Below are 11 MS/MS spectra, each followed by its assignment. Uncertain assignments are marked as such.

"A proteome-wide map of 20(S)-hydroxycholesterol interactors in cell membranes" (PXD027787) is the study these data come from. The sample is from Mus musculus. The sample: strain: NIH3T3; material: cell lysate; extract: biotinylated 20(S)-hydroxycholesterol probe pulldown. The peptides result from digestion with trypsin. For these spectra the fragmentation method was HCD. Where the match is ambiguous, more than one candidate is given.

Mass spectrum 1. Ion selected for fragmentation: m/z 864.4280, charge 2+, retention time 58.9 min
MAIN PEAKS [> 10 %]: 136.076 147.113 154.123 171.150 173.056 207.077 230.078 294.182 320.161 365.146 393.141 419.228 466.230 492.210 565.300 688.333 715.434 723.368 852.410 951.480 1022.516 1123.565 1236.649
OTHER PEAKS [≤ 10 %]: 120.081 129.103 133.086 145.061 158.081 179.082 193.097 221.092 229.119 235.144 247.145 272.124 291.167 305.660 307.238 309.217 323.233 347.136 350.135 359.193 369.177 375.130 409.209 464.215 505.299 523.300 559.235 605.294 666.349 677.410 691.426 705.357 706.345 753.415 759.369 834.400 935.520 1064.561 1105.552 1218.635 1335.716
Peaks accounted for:
147.113: y1 +K
294.182: y2 +F
409.209: y3 +D
466.230: y4 +G
565.300: y5 +V
666.349: y6 +T
723.368: y7 +G
852.410: y8 +E
951.480: y9 +V
1022.516: y10 +A
1123.565: y11 +T
1236.649: y12 +L
1335.716: y13 +V
173.056: b1 +[Carbamyl]-E
230.078: b2 +G
393.141: b3 +Y
492.210: b4 +V
605.294: b5 +L
706.345: b6 +T
129.103: y1-H2O
705.357: y7-H2O
834.400: y8-H2O
1105.552: y11-H2O
1218.635: y12-H2O
375.130: b3-H2O
688.333: b6-H2O
759.369: b7-H2O
145.061: a1
365.146: a3
464.215: a4
193.097: int. GY-CO
221.092: int. GY
229.119: int. VE
272.124: int. VGD
320.161: int. GYV
120.081: imm(F)
136.076: imm(Y)
Peptide call: [Carbamyl]-EGYVLTAVEGTVGDFK (probable)
Precursor mass error: +0.0 ppm
Bond coverage: 15 of 15
Neutral mass: 1726.841 Da

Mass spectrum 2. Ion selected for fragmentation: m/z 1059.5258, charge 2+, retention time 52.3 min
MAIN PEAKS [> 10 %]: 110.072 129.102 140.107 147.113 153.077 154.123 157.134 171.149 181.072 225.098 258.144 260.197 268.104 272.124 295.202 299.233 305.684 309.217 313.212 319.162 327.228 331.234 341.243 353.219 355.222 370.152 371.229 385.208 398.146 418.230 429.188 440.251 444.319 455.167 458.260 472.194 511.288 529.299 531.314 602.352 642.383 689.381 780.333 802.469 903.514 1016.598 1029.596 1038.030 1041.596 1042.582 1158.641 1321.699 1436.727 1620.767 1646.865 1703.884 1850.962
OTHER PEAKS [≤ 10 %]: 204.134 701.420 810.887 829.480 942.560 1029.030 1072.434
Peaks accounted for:
147.113: y1 +K
260.197: y2 +L
331.234: y3 +A
444.319: y4 +L
701.420: y6 +QE
829.480: y7 +Q
942.560: y8 +L
1029.596: y9 +S
1158.641: y10 +E
1321.699: y11 +Y
1436.727: y12 +D
1646.865: y14 +PL
1703.884: y15 +G
1850.962: y16 +F
181.072: b1 +[Carbamyl]-H
268.104: b2 +S
472.194: b4 +FG
129.102: y1-H2O
153.077: a1
110.072: imm(H)
Peptide call: [Carbamyl]-HSFGPLDYESLQQELALK (probable)
Precursor mass error: -2.8 ppm
Bond coverage: 15 of 17
Neutral mass: 2117.037 Da

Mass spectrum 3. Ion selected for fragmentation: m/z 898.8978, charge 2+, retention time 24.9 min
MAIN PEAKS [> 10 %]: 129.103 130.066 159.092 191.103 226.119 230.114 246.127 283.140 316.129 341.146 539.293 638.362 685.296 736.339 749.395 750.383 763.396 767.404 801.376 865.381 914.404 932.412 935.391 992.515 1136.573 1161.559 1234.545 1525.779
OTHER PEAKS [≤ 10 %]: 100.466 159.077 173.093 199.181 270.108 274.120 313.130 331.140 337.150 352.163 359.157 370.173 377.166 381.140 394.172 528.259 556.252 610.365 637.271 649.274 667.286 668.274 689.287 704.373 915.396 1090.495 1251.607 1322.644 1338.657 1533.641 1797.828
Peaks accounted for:
191.103: y2 +TA
377.166: y4 +EG
932.412: y9
637.271: b6
736.339: b7 +V
865.381: b8 +E
1090.495: b10 +PQ
1234.545: b12 +GS
173.093: y2-H2O
230.114: y3-H2O
359.157: y4-H2O
689.287: y7-H2O
914.404: y9-H2O
539.293: b6-H3PO4
638.362: b7-H3PO4
767.404: b8-H3PO4
992.515: b10-H3PO4
1136.573: b12-H3PO4
1322.644: b13-H3PO4
159.077: int. GT
226.119: int. PQ
274.120: int. SW
283.140: int. PQG
313.130: int. GSW-H2O
316.129: int. WE
331.140: int. GSW
370.173: int. PQGS
556.252: int. PQGSW
685.296: int. PQGSWE
159.092: imm(W)
Peptide call: KVS[Phospho]NGAVEPQGSWEGTA (probable)
Precursor mass error: +1.8 ppm
Bond coverage: 7 of 16
Neutral mass: 1795.781 Da

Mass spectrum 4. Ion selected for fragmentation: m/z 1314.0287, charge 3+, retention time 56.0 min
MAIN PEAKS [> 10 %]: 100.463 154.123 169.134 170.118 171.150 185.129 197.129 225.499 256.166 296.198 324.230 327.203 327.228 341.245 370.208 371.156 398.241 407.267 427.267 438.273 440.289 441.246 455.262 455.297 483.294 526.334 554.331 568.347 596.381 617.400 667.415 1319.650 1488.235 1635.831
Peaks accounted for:
407.267: y3 +IFK
617.400: y5 +PI
1488.235: y27++
1635.831: y30++ +PVV
185.129: b2 +AI
256.166: b3 +A
440.289: b5 +IA
568.347: b7 +AG
667.415: b8 +V
296.198: int. VPV
324.230: int. PII
327.203: int. AIAA
371.156: int. PGTD
Peptide call: AIAIAAGVPVVPGTDSPISSLHEAHEFSNTFGFPIIFK at M+3 (possible)
Neutral mass: 3939.064 Da (M+3 peak)

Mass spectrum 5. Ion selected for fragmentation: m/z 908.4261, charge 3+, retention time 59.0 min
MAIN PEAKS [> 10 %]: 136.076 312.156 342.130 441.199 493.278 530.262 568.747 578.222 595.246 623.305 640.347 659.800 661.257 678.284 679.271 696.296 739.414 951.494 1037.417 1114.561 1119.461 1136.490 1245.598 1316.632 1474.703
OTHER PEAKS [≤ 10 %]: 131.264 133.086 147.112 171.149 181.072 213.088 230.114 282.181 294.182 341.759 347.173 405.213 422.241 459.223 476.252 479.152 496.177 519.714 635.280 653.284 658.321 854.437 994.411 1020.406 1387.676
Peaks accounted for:
147.112: y1 +K
294.182: y2 +F
422.241: y3 +Q
493.278: y4 +A
640.347: y5 +F
739.414: y6 +V
854.437: y7 +D
951.494: y8 +P
476.252: y8++
1114.561: y9 +Y
1245.598: y10 +M
623.305: y10++
1316.632: y11 +A
1387.676: y12 +A
1474.703: y13 +S
181.072: b1 +[Carbamyl]-H
496.177: b4 +GEE
595.246: b5 +V
696.296: b6 +T
1037.417: b9 +PED
1136.490: b10 +V
568.747: b10++
405.213: y3-NH3
678.284: b6-H2O
659.800: b12-H2O++
213.088: int. PD
230.114: int. SAA
312.156: int. PDV
342.130: int. PED
347.173: int. FAQ
441.199: int. PEDV
459.223: int. PDVF
530.262: int. PDVFA
658.321: int. PDVFAQ
136.076: imm(Y)
Peptide call: [Carbamyl]-HGEEVTPEDVLSAAMYPDVFAQFK (probable)
Precursor mass error: -0.7 ppm
Bond coverage: 19 of 23
Neutral mass: 2722.256 Da

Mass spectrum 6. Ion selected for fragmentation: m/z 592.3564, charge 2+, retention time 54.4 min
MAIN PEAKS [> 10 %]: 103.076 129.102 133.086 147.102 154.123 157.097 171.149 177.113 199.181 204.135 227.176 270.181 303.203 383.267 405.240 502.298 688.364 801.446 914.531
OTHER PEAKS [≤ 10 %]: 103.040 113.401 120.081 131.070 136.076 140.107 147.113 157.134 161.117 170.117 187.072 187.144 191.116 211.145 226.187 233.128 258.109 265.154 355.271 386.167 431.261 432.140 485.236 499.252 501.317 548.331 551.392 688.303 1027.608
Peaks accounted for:
147.113: y1 +K
204.135: y2 +G
303.203: y3 +V
431.261: y4 +Q
502.298: y5 +A
688.364: y7 +GE
801.446: y8 +L
914.531: y9 +L
1027.608: y10 +L
157.097: b1 +[Carbamyl]-I
270.181: b2 +L
383.267: b3 +L
129.102: a1
355.271: a3
187.072: int. GE
199.181: int. LL-CO
227.176: int. LL
258.109: int. GEA
386.167: int. GEAQ
Peptide call: [Carbamyl]-ILLLGEAQVGK (probable)
Precursor mass error: +0.9 ppm
Bond coverage: 9 of 10
Neutral mass: 1182.698 Da

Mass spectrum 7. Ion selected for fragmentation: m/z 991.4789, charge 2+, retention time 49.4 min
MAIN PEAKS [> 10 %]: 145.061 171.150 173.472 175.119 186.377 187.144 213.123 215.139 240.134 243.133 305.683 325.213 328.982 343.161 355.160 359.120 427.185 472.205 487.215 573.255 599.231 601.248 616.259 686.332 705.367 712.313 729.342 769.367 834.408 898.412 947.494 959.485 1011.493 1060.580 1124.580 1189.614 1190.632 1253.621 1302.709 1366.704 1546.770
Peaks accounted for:
175.119: y1 +R
769.367: y6
898.412: y7 +E
1011.493: y8 +I
1124.580: y9 +I
1253.621: y10 +E
1366.704: y11 +L
145.061: b1 +[Carbamyl]-T
487.215: b4 +LND
616.259: b5 +E
729.342: b6 +L
705.367: y6-CH4SO
834.408: y7-CH4SO
947.494: y8-CH4SO
1060.580: y9-CH4SO
1189.614: y10-CH4SO
1302.709: y11-CH4SO
1546.770: y13-CH4SO
240.134: b2-H2O
355.160: b3-NH3
599.231: b5-NH3
712.313: b6-NH3
959.485: p-CH4SO++
215.139: int. EL-CO
243.133: int. EL
343.161: int. LND
359.120: int. NDE
472.205: int. LNDE
Peptide call: [Carbamyl]-TLNDELEIIEGM[Oxidation]KFDR (likely)
Neutral mass: 1980.943 Da

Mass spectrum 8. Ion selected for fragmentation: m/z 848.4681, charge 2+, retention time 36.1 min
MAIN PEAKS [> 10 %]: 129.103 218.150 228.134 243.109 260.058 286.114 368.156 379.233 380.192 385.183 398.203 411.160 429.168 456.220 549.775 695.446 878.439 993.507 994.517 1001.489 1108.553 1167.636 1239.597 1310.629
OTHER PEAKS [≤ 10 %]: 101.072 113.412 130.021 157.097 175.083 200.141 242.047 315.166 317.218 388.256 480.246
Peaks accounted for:
218.150: y2 +AK
317.218: y3 +V
388.256: y4 +A
695.446: y7 +PPI
1167.636: y11
157.097: b1 +[Carbamyl]-I
228.134: b2 +A
315.166: b3 +S
1001.489: b9
549.775: b10++ +P
398.203: b4-H2O
129.103: a1
200.141: a2
379.233: int. PPIA
Peptide call: [Carbamyl]-IASTLKDNDPPIAVAK (probable)
Precursor mass error: +0.8 ppm
Bond coverage: 9 of 15
Neutral mass: 1694.922 Da

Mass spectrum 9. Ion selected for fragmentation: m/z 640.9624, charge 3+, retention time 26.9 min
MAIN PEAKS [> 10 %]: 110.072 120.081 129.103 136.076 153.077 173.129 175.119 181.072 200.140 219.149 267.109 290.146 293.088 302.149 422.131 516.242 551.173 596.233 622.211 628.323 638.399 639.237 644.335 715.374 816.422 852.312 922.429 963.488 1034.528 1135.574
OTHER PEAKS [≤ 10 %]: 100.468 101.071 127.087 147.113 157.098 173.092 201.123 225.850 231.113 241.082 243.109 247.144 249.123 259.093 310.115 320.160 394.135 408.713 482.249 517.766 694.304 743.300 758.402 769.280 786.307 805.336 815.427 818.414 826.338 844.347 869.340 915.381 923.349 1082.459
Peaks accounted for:
175.119: y1 +R
290.146: y2 +D
516.242: y4 +PE
644.335: y5 +K
715.374: y6 +A
816.422: y7 +T
408.713: y7++
963.488: y8 +F
482.249: y8++
1034.528: y9 +A
517.766: y9++
1135.574: y10 +T
181.072: b1 +[Carbamyl]-H
310.115: b2 +E
639.237: b5 +EEA
786.307: b6 +F
869.340: b7-H2O
153.077: a1
173.092: int. TA
200.140: int. AK
231.113: int. FT-H2O
241.082: int. EE-H2O
249.123: int. FT
259.093: int. EE
302.149: int. AFT-H2O
320.160: int. AFT
110.072: imm(H)
120.081: imm(F)
Peptide call: [Carbamyl]-HEEEAFTAFTAKPEDR (probable)
Precursor mass error: +0.2 ppm
Bond coverage: 12 of 15
Neutral mass: 1919.865 Da

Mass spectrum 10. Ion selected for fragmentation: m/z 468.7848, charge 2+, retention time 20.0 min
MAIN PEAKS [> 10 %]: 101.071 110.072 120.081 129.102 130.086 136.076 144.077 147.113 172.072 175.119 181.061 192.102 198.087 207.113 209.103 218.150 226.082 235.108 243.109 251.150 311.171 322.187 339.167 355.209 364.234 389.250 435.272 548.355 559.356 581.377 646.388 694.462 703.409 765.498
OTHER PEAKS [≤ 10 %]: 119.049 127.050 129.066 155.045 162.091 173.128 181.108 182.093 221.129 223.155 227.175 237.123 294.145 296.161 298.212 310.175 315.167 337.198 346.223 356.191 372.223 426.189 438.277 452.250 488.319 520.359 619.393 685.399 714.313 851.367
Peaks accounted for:
147.113: y1 +K
218.150: y2 +A
355.209: y3 +H
581.377: y5 +LL
694.462: y6 +I
765.498: y7 +A
172.072: b1 +[Carbamyl]-Q
243.109: b2 +A
356.191: b3 +I
129.102: y1-H2O
130.086: y1-NH3
337.198: y3-H2O
226.082: b2-NH3
339.167: b3-NH3
452.250: b4-NH3
144.077: a1
298.212: int. AIL
322.187: int. LHA
364.234: int. LLH
435.272: int. LLHA
101.071: imm(Q)
110.072: imm(H)
Peptide call: [Carbamyl]-QAILLHAK (possible)
Neutral mass: 935.555 Da

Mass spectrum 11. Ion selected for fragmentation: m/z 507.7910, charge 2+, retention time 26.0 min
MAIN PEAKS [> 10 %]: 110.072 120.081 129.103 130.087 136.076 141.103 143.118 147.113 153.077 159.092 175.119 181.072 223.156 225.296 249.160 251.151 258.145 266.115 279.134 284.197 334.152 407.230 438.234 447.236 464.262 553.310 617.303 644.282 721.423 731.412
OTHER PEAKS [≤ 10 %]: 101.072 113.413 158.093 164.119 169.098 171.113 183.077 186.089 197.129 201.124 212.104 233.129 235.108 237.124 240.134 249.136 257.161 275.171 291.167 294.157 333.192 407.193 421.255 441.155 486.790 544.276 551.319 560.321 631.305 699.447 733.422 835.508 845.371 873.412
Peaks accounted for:
147.113: y1 +K
275.171: y2 +Q
438.234: y3 +Y
551.319: y4 +L
721.423: y6 +GL
181.072: b1 +[Carbamyl]-H
294.157: b2 +L
464.262: b4 +GL
129.103: y1-H2O
130.087: y1-NH3
257.161: y2-H2O
258.145: y2-NH3
153.077: a1
284.197: int. LGL
101.072: imm(Q)
110.072: imm(H)
136.076: imm(Y)
Peptide call: [Carbamyl]-HLGLLYQK (probable)
Precursor mass error: +1.6 ppm
Bond coverage: 6 of 7
Neutral mass: 1013.567 Da